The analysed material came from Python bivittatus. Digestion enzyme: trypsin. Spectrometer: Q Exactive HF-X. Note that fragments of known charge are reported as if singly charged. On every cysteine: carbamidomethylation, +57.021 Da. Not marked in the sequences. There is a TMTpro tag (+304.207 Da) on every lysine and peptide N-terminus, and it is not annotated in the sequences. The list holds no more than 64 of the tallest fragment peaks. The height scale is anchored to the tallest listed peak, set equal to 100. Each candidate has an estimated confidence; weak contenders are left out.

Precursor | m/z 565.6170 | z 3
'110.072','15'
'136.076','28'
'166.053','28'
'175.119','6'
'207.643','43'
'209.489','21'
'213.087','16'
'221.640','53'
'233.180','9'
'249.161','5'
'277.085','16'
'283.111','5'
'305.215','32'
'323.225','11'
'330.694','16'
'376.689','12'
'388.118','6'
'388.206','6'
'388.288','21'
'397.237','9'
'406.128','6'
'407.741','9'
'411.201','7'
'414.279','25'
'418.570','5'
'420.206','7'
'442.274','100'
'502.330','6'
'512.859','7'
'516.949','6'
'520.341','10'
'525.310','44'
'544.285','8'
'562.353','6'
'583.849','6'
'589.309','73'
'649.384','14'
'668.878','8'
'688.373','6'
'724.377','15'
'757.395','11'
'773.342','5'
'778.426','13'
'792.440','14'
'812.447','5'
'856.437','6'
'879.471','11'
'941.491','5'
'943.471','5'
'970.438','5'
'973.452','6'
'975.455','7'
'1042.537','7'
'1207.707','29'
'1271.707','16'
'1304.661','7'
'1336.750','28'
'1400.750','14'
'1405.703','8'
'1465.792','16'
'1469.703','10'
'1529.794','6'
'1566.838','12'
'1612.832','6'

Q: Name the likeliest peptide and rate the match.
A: HM(+15.99)YSKEEM(+15.99), probability 99%

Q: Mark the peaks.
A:
110.072 → imm. H
136.076 → imm. Y
166.053 → y(1)
221.640 → b(1)(2+)
277.085 → y(2)-H2O
305.215 → whole tag
376.689 → b(3)(2+)
406.128 → y(3)-H2O
411.201 → b(4)-H2O(2+)
414.279 → a(1)
420.206 → b(4)(2+)
442.274 → b(1)
502.330 → int SK-H2O
520.341 → int SK
525.310 → b(2)-CH4SO
544.285 → p-CH4SO(3+)
562.353 → int KE
589.309 → b(2)
649.384 → int SKE
688.373 → b(3)-CH4SO
724.377 → a(3)
778.426 → int SKEE
792.440 → y(4)-CH4SO
812.447 → int YSKE
856.437 → y(4)
879.471 → y(5)-CH4SO
943.471 → y(5)
1042.537 → y(6)-CH4SO
1207.707 → b(5)-CH4SO
1271.707 → b(5)
1336.750 → b(6)-CH4SO
1400.750 → b(6)
1465.792 → b(7)-CH4SO
1529.794 → b(7)

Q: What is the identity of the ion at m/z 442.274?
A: The ion b(1) gives the peak at m/z 442.274; it corresponds to the first residue (H), charge 1+.

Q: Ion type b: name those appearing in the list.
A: b1, b2, b3, b4, b5, b6 and b7.

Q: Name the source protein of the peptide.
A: Glyceraldehyde-3-phosphate dehydrogenase (GAPDHS, A0A9F5ILD3), residues 395 to 402.